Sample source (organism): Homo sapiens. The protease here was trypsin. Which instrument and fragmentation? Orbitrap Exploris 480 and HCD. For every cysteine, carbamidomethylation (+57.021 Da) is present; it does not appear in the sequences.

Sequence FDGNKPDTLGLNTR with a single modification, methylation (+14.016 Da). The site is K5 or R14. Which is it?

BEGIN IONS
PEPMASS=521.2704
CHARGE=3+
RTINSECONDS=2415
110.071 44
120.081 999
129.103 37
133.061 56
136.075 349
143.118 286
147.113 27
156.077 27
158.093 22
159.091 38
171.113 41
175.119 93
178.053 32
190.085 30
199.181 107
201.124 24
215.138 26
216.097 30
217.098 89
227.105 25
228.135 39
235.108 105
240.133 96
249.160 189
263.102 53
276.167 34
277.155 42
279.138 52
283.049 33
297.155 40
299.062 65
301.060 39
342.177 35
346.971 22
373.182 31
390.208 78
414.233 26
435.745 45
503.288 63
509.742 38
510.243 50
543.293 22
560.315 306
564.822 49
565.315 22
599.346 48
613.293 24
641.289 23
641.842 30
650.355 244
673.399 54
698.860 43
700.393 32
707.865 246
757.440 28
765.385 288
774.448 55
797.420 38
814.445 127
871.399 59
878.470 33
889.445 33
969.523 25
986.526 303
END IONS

Compatible with y1 at 175.119, y5 at 560.315 and y9 at 986.526: K5. Not compatible: R14. The modified residue is K5: FDGNK(+14.02)PDTLGLNTR.

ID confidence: fairly high, 90%
Fragment annotation: {"175.119": "y1", "276.167": "y2", "390.208": "y3", "560.315": "y5", "673.399": "y6", "774.448": "y7", "986.526": "y9", "564.822": "y10^2", "650.355": "y12^2", "707.865": "y13^2", "263.102": "b2", "158.093": "y1-17", "373.182": "y3-17", "543.293": "y5-17", "641.842": "y12-17^2", "698.860": "y13-18^2", "871.399": "b8-18", "235.108": "a2", "143.118": "internal-LG-28", "171.113": "internal-LG", "215.138": "internal-TL", "216.097": "internal-NT", "228.135": "internal-LN", "120.081": "immonium F"}